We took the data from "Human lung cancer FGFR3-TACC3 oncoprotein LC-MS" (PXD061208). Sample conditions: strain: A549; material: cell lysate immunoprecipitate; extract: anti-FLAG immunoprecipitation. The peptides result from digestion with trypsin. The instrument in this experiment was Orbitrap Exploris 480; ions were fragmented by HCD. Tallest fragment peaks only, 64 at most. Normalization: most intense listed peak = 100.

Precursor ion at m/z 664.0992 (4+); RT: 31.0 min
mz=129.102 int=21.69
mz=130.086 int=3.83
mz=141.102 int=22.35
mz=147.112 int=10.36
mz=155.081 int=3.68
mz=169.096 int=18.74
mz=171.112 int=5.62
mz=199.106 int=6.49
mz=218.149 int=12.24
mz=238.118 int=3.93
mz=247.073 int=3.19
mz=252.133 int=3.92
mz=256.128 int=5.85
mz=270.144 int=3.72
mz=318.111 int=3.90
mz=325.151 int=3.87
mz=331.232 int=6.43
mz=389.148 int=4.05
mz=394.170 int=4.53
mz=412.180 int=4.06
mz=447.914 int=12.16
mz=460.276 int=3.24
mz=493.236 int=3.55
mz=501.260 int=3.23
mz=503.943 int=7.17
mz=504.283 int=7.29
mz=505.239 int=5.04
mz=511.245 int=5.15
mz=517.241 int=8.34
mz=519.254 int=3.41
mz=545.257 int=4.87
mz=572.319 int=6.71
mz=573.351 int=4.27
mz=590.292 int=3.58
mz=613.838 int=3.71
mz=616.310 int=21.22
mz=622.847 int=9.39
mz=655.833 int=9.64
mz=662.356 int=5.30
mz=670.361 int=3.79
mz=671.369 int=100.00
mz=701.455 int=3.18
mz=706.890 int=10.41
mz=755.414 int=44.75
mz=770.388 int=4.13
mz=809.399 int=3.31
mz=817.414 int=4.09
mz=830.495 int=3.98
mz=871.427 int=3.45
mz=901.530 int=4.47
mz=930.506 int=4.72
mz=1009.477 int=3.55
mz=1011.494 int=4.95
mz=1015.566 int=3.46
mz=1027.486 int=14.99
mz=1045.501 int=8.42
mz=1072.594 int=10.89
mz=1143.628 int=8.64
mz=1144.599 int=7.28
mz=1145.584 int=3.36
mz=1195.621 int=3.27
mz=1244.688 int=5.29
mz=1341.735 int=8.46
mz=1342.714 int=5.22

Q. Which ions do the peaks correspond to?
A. 147.112 -> y_1 +K, 218.149 -> y_2 +A, 331.232 -> y_3 +I, 460.276 -> y_4 +E, 573.351 -> y_5 +L, 701.455 -> y_6 +K, 830.495 -> y_7 +E, 901.530 -> y_8 +A, 1015.566 -> y_9 +N, 1072.594 -> y_10 +G, 1143.628 -> y_11 +A, 572.319 -> y_11^2+, 1244.688 -> y_12 +T, 622.847 -> y_12^2+, 1341.735 -> y_13 +P, 671.369 -> y_13^2+, 447.914 -> y_13^3+, 706.890 -> y_14^2+ +A, 755.414 -> y_15^2+ +P, 503.943 -> y_15^3+, 809.399 -> y_25^3+, 616.310 -> b_6, 770.388 -> b_8 +PG, 871.427 -> b_9 +T, 1045.501 -> b_11 +SS, 129.102 -> y_1-H2O, 130.086 -> y_1-NH3, 613.838 -> y_12-H2O^2+, 662.356 -> y_13-H2O^2+, 1027.486 -> b_11-H2O, 141.102 -> internal AP-CO, 155.081 -> internal PG, 169.096 -> internal AP, 171.112 -> internal PT-CO, 199.106 -> internal PT, 238.118 -> internal PGT-H2O, 247.073 -> internal DM, 252.133 -> internal APT-H2O, 256.128 -> internal PGT, 270.144 -> internal APT, 318.111 -> internal DMA, 389.148 -> internal DMAA

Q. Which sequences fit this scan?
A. VKDMAAPGTSSVPAPTAGNAEKLEIAK
Probability: 99%

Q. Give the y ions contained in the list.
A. y1, y2, y3, y4, y5, y6, y7, y8, y9, y10, y11, y12, y13, y14, y15 and y25.

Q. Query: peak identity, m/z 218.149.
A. mz=218.149; ion=y_2; description=the last 2 residues (AK), charge 1+

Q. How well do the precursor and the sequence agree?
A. The calculated m/z comes out at 664.1021, for an error of -4.4 ppm.

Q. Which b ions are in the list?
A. b6, b8, b9 and b11.